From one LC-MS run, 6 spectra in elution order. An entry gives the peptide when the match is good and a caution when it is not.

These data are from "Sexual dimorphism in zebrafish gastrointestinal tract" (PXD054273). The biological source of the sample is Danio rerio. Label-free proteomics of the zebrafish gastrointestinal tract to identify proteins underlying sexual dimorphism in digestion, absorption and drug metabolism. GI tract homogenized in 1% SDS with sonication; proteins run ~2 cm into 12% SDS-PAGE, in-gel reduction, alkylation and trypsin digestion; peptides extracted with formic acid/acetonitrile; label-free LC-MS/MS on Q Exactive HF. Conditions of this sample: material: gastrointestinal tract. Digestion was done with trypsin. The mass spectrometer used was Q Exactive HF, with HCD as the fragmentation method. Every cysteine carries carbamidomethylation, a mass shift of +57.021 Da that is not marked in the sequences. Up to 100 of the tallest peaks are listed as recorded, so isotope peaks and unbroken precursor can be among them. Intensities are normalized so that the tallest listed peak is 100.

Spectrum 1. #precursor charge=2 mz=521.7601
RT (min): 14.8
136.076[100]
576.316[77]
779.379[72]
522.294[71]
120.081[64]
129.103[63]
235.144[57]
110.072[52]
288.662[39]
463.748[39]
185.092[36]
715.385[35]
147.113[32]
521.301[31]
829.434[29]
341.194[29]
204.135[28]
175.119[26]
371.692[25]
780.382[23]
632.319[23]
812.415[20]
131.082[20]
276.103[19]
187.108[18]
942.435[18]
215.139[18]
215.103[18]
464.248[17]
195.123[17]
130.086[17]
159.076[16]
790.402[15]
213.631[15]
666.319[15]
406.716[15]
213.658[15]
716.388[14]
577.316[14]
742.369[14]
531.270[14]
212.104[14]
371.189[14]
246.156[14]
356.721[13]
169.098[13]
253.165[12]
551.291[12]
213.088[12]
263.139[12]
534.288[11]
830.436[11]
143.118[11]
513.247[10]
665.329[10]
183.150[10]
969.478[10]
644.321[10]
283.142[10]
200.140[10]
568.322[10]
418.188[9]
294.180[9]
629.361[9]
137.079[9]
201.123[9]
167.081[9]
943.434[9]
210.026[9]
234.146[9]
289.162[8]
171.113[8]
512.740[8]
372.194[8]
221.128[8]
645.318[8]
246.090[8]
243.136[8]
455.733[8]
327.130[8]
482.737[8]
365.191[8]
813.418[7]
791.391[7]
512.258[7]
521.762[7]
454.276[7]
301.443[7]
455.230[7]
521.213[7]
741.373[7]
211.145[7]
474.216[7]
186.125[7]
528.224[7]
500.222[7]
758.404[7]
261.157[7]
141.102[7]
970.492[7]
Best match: DPNFNIHGK selected as M+1
Estimated confidence: confident
Peak identities:
ion	m/z
imm. F	120.081
y1-H2O+	129.103
imm. H	110.072
y8++	463.748
a2+	185.092
y6+	715.385
y1+	147.113
y7+	829.434
y3+	341.194
y2+	204.135
y7-NH3+	812.415
y2-NH3+	187.108
y8++ 13C	464.248
y1-NH3+	130.086
y6+ 13C	716.388
y5-NH3+	551.291
b2+	213.088
y7+ 13C	830.436
y5+	568.322
y8-NH3++ 13C	455.733
b3+	327.130
y7-NH3+ 13C	813.418
p-H2O++	512.258
y4+	454.276
y8-NH3++	455.230
y2-H2O+	186.125

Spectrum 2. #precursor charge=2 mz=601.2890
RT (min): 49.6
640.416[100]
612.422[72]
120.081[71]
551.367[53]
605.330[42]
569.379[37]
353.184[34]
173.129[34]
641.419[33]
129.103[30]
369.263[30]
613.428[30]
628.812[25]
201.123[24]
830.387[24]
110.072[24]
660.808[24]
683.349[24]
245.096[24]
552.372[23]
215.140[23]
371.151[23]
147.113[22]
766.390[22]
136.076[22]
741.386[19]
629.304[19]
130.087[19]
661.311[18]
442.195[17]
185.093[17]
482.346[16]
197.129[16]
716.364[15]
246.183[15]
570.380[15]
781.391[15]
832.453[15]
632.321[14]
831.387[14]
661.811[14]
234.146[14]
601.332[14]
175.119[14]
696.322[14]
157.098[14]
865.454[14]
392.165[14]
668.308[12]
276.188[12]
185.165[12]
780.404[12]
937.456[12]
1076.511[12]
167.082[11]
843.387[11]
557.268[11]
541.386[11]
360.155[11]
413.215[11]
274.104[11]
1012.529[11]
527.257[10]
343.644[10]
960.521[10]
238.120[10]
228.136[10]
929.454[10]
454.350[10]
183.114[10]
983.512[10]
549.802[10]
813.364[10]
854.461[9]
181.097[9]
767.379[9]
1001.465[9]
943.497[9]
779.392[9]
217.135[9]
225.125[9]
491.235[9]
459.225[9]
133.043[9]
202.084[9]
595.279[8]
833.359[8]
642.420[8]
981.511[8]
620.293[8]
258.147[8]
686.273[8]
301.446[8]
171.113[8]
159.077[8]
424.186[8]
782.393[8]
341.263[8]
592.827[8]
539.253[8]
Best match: SLSAFTLCM[Oxidation]R
Estimated confidence: likely
Peak identities:
ion	m/z
imm. F	120.081
a2+	173.129
b2+	201.123
y5-CH4SO+	632.321
y1+	175.119
y5+	696.322
y8-CH4SO+	937.456
y6+	843.387
b2-H2O+	183.114
y8+	1001.465
y6-CH4SO+	779.392
imm. C(cam)	133.043
y4+	595.279

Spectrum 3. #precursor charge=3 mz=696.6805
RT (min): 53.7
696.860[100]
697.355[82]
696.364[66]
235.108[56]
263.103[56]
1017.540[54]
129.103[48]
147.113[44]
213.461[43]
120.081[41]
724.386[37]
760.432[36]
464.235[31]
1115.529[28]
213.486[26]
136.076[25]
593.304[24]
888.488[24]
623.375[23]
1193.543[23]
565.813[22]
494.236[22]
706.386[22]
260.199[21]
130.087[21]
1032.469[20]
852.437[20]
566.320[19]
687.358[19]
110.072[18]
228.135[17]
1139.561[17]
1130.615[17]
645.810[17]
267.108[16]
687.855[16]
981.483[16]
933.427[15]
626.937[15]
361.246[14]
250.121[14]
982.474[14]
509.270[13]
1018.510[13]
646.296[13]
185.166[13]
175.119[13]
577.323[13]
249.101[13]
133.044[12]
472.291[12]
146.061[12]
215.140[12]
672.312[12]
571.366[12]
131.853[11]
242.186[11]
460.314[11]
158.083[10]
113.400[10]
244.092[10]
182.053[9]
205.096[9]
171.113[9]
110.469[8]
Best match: EHNIVINEGTEQFITSEK
Estimated confidence: confident
Peak identities:
ion	m/z
y1-H2O+	129.103
y1+	147.113
imm. F	120.081
y6+	724.386
y4+	464.235
b5+	593.304
b4+	494.236
b6+	706.386
y1-NH3+	130.087
y7+	852.437
imm. H	110.072
y10+	1139.561
b2+	267.108
y8+	981.483
y5+	577.323
b2-H2O+	249.101

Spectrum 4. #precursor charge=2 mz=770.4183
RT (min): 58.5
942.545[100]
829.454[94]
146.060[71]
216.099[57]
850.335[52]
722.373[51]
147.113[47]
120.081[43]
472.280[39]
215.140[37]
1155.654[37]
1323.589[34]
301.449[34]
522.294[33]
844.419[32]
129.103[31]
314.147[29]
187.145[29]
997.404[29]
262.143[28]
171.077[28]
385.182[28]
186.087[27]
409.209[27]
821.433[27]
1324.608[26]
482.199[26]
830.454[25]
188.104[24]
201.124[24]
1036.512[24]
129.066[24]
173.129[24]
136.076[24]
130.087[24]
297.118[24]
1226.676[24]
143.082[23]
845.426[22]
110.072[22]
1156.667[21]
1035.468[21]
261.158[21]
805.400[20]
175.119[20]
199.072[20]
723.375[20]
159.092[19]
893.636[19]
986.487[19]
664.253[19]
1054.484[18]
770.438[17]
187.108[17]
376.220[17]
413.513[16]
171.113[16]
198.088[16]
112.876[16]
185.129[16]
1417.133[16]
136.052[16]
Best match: ANQANVIGPWIQTK
Estimated confidence: confident
Peak identities:
ion	m/z
y8+	942.545
y7+	829.454
y1+	147.113
y4-NH3+	472.280
y10+	1155.654
y1-H2O+	129.103
b3+	314.147
b4+	385.182
b2+	186.087
b5-NH3+	482.199
y7+ 13C	830.454
y1-NH3+	130.087
b3-NH3+	297.118
y11+	1226.676
y10+ 13C	1156.667
imm. W	159.092
y3+	376.220

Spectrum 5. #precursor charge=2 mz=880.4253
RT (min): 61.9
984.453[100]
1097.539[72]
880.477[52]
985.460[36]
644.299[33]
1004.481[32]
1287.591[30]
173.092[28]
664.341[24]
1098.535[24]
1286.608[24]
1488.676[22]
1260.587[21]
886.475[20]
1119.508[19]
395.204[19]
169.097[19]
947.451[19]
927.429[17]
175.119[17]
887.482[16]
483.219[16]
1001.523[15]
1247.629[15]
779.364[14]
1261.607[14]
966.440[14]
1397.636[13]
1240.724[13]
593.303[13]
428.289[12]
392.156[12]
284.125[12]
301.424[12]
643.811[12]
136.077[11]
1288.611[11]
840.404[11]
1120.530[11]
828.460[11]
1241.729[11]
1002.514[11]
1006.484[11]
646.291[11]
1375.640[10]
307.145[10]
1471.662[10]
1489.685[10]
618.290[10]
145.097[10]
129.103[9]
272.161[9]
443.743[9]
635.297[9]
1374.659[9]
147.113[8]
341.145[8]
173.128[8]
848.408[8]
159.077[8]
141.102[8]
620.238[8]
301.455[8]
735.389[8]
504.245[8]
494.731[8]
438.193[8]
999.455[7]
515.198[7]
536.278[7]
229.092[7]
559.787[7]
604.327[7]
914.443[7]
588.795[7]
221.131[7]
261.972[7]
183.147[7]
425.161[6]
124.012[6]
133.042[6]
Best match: TAVNNYIGSLNW[Dioxidation]GYR
Estimated confidence: probable
Peak identities:
ion	m/z
y8+	984.453
y9+	1097.539
y8+ 13C	985.460
b2+	173.092
y9+ 13C	1098.535
y12+	1488.676
y10+	1260.587
y3+	395.204
y7+	927.429
y1+	175.119
b5-NH3+	483.219
y8-H2O+	966.440
int. NNY	392.156
imm. Y	136.077
y6+	840.404
b6-NH3+	646.291
y12-NH3+	1471.662
y12+ 13C	1489.685
a2+	145.097
b3+	272.161
y11+	1374.659

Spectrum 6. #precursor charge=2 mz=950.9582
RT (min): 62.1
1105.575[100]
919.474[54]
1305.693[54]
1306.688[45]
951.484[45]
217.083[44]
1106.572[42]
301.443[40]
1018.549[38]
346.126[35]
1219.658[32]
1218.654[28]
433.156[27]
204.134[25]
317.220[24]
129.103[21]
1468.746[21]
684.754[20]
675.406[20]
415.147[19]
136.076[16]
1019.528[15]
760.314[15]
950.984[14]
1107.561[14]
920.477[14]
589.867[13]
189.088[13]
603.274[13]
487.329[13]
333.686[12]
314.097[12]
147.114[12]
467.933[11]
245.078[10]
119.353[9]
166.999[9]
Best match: none found